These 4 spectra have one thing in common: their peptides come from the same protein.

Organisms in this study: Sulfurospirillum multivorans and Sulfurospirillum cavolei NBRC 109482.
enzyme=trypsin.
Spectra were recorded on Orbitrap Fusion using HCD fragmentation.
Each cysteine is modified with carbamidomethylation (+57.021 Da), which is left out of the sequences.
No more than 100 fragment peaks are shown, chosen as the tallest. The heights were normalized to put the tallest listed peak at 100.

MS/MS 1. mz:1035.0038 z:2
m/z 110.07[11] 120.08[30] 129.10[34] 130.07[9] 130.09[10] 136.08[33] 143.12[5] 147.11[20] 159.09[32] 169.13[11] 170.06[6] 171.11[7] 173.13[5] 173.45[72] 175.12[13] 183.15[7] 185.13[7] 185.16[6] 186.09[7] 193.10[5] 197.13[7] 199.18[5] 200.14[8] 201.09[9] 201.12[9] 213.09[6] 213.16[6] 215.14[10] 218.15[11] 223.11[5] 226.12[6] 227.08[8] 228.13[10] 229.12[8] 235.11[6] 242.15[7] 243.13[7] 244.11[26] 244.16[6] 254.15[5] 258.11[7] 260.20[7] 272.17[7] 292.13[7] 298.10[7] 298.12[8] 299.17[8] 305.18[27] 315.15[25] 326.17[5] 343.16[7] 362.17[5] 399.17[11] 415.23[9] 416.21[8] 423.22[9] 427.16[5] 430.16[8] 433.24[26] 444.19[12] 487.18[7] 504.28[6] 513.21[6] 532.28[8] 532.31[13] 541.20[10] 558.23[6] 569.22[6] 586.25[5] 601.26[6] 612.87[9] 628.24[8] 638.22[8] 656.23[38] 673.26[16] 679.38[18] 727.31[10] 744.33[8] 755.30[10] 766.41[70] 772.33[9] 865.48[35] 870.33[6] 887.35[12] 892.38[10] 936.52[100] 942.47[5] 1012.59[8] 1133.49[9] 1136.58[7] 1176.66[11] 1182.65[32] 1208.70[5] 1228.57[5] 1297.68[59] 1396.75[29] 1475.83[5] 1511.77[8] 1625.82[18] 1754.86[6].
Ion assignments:
* 147.11 = y1
* 218.15 = y2
* 305.18 = y3
* 433.24 = y4
* 532.31 = y5
* 679.38 = y6
* 766.41 = y7
* 865.48 = y8
* 936.52 = y9
* 1182.65 = y11
* 1297.68 = y12
* 1396.75 = y13
* 1511.77 = y14
* 1625.82 = y15
* 1754.86 = y16
* 244.11 = b2
* 315.15 = b3
* 444.19 = b4
* 558.23 = b5
* 673.26 = b6
* 772.33 = b7
* 887.35 = b8
* 1133.49 = b10
* 129.10 = y1-H2O
* 130.09 = y1-NH3
* 200.14 = y2-H2O
* 201.12 = y2-NH3
* 415.23 = y4-H2O
* 416.21 = y4-NH3
* 541.20 = b5-NH3
* 656.23 = b6-NH3
* 755.30 = b7-NH3
* 870.33 = b8-NH3
* 744.33 = a7
* 143.12 = internal VA-CO
* 171.11 = internal VA
* 201.09 = internal AE
* 228.13 = internal VQ
* 235.11 = internal SF
* 258.11 = internal GAE
* 362.17 = internal VDF
* 430.16 = internal AEND
* 120.08 = imm(F)
* 159.09 = imm(W)
Candidate sequences:
#1 WGAENDVDFVAVSFVQSAK 99%

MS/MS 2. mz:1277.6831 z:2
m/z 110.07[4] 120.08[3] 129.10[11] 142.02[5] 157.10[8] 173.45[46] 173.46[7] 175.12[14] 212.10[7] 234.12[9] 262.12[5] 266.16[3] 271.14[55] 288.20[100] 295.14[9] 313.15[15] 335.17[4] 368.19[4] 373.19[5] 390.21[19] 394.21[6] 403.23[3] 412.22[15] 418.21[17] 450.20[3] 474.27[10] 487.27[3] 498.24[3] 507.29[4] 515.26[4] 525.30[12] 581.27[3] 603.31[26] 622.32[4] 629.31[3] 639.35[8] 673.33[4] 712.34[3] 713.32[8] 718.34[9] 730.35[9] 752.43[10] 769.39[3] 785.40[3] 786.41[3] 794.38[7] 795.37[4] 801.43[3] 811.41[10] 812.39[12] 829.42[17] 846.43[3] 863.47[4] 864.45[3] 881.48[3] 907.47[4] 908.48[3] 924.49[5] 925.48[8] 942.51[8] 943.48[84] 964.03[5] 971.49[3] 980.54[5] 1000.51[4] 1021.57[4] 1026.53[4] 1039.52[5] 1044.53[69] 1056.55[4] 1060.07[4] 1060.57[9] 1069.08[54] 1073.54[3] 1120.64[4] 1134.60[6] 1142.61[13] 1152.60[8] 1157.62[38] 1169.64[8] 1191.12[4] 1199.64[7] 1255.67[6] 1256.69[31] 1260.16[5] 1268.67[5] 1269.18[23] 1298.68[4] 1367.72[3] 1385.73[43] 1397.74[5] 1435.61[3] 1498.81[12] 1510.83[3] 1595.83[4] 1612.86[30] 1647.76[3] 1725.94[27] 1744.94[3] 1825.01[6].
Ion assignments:
* 175.12 = y1
* 288.20 = y2
* 403.23 = y3
* 474.27 = y4
* 603.31 = y5
* 718.34 = y6
* 846.43 = y7
* 943.48 = y8
* 1044.53 = y9
* 1157.62 = y10
* 1256.69 = y11
* 1385.73 = y12
* 1498.81 = y13
* 1612.86 = y14
* 1725.94 = y15
* 863.47 = y15²⁺
* 1825.01 = y16
* 1069.08 = y19²⁺
* 1142.61 = y20²⁺
* 1199.64 = y21²⁺
* 157.10 = b2
* 271.14 = b3
* 418.21 = b4
* 515.26 = b5
* 629.31 = b6
* 730.35 = b7
* 829.42 = b8
* 942.51 = b9
* 1056.55 = b10
* 1169.64 = b11
* 1298.68 = b12
* 1397.74 = b13
* 1510.83 = b14
* 1026.53 = y9-H2O
* 1367.72 = y12-H2O
* 1595.83 = y14-NH3
* 1060.07 = y19-H2O²⁺
* 1060.57 = y19-NH3²⁺
* 1191.12 = y21-NH3²⁺
* 498.24 = b5-NH3
* 712.34 = b7-H2O
* 713.32 = b7-NH3
* 811.41 = b8-H2O
* 812.39 = b8-NH3
* 924.49 = b9-H2O
* 925.48 = b9-NH3
* 1039.52 = b10-NH3
* 1152.60 = b11-NH3
* 129.10 = a2
* 390.21 = a4
* 487.27 = a5
* 801.43 = a8
* 1268.67 = precursor-H2O²⁺
* 1269.18 = precursor-NH3²⁺
* 212.10 = internal PN
* 234.12 = internal NF-CO
* 262.12 = internal NF
* 295.14 = internal PNT-H2O
* 313.15 = internal PNT
* 412.22 = internal PNTV
* 525.30 = internal PNTVI
* 639.35 = internal PNTVIN
* 120.08 = imm(F)
Candidate sequences:
#1 GVNFPNTVINIEVITPKDEADLR 99%

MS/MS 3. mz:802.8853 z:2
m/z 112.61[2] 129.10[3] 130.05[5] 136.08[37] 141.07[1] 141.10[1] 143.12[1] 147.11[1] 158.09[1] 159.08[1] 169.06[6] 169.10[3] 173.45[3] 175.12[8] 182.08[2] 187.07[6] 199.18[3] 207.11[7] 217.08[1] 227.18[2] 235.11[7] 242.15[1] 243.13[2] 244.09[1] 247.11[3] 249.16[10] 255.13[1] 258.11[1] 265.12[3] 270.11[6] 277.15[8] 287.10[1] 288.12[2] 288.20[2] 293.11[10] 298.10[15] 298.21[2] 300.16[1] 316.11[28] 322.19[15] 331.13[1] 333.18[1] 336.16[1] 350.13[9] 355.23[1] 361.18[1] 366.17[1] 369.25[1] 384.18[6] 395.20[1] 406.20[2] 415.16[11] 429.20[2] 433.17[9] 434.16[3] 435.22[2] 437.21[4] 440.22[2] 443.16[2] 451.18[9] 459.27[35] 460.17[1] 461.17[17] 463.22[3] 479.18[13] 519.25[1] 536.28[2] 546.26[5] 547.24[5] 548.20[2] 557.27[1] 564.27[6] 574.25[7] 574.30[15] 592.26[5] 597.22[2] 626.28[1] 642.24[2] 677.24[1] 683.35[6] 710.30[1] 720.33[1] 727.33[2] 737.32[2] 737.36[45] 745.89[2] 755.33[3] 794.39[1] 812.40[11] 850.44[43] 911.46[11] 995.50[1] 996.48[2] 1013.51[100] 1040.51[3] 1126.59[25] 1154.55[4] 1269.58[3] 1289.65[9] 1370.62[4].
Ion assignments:
* 175.12 = y1
* 288.20 = y2
* 459.27 = y4
* 574.30 = y5
* 737.36 = y6
* 850.44 = y7
* 1013.51 = y8
* 1126.59 = y9
* 1289.65 = y10
* 187.07 = b2
* 316.11 = b3
* 479.18 = b4
* 592.26 = b5
* 755.33 = b6
* 158.09 = y1-NH3
* 557.27 = y5-NH3
* 720.33 = y6-NH3
* 995.50 = y8-H2O
* 996.48 = y8-NH3
* 169.06 = b2-H2O
* 298.10 = b3-H2O
* 461.17 = b4-H2O
* 574.25 = b5-H2O
* 737.32 = b6-H2O
* 159.08 = a2
* 288.12 = a3
* 564.27 = a5
* 727.33 = a6
* 249.16 = internal YI-CO
* 265.12 = internal EY-CO
* 277.15 = internal YI
* 293.11 = internal EY
* 350.13 = internal GEY
* 406.20 = internal EYI
* 440.22 = internal YIY
* 463.22 = internal GEYI
* 136.08 = imm(Y)
Candidate sequences:
#1 EGEYIYLYDGNIR 99%
Probable second peptide in the scan: YATDNEVEFVDFR/2 at m/z 802.87, with b2 235.11, y2 322.19, b3 336.16, y3 437.21, b4 451.18, y4 536.28, y5 683.35, y6 812.40, y7 911.46, y8 1040.51, y9 1154.55, y10 1269.58, y11 1370.62

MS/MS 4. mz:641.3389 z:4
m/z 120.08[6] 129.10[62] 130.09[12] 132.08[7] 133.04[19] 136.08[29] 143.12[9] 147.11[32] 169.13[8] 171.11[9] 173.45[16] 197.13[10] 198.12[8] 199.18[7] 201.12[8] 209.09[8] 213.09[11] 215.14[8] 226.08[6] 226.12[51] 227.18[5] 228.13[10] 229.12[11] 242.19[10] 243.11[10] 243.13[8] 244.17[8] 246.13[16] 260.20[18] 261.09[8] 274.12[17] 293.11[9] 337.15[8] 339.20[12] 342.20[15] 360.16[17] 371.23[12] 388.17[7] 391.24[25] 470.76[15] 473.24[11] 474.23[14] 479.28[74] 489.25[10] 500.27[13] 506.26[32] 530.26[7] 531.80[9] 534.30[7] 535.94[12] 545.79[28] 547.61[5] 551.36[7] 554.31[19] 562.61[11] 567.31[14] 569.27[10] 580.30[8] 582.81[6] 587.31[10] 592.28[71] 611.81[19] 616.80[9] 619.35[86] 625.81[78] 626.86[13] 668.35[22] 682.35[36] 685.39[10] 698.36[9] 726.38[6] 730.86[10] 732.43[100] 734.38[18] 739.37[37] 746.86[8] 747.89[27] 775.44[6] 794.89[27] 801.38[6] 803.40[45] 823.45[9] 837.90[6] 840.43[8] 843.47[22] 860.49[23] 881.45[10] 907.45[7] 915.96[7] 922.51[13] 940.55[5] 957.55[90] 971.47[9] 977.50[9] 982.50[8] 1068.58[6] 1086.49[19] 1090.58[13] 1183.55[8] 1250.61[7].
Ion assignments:
* 147.11 = y1
* 260.20 = y2
* 391.24 = y3
* 506.26 = y4
* 619.35 = y5
* 732.43 = y6
* 860.49 = y7
* 957.55 = y8
* 479.28 = y8²⁺
* 242.19 = b2
* 371.23 = b3
* 500.27 = b4
* 685.39 = b6
* 977.50 = b8
* 489.25 = b8²⁺
* 1090.58 = b9
* 545.79 = b9²⁺
* 1250.61 = b10
* 625.81 = b10²⁺
* 682.35 = b11²⁺
* 739.37 = b12²⁺
* 803.40 = b13²⁺
* 535.94 = b13³⁺
* 915.96 = b15²⁺
* 129.10 = y1-H2O
* 130.09 = y1-NH3
* 843.47 = y7-NH3
* 470.76 = y8-NH3²⁺
* 1068.58 = y9-NH3
* 534.30 = y9-H2O²⁺
* 616.80 = b10-H2O²⁺
* 730.86 = b12-NH3²⁺
* 794.89 = b13-NH3²⁺
* 907.45 = b15-NH3²⁺
* 198.12 = internal QP-CO
* 199.18 = internal IL-CO
* 201.12 = internal LD-CO
* 215.14 = internal LE-CO
* 226.12 = internal QP
* 227.18 = internal IL
* 228.13 = internal IN
* 229.12 = internal LD
* 243.11 = internal NQ
* 243.13 = internal LE
* 246.13 = internal LC-CO
* 274.12 = internal LC
* 293.11 = internal YE
* 339.20 = internal PQI
* 342.20 = internal ILD
* 360.16 = internal LDM
* 388.17 = internal CIN
* 473.24 = internal ILDM
* 567.31 = internal PQILD
* 698.36 = internal PQILDM
* 133.04 = imm(C(cam))
* 136.08 = imm(Y)
Candidate sequences:
#1 KLEEGKYELCINQPQILDMLK 99%
Probable second peptide in the scan: GLETFFLSPDR/2 at m/z 641.33, with b2 171.11, y4 474.23, y5 587.31, y6 734.38, y7 881.45, y8 982.50

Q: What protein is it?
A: Pyruvate kinase (pyk, A0AA86ALD1, Sulfurospirillum multivorans).

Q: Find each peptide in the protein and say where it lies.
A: KLEEGKYELCINQPQILDMLK (101-121), EGEYIYLYDGNIR (122-134), GVNFPNTVINIEVITPKDEADLR (159-181), WGAENDVDFVAVSFVQSAK (182-200).

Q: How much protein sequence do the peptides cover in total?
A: Residue count: 76 covered of 481 total (16%).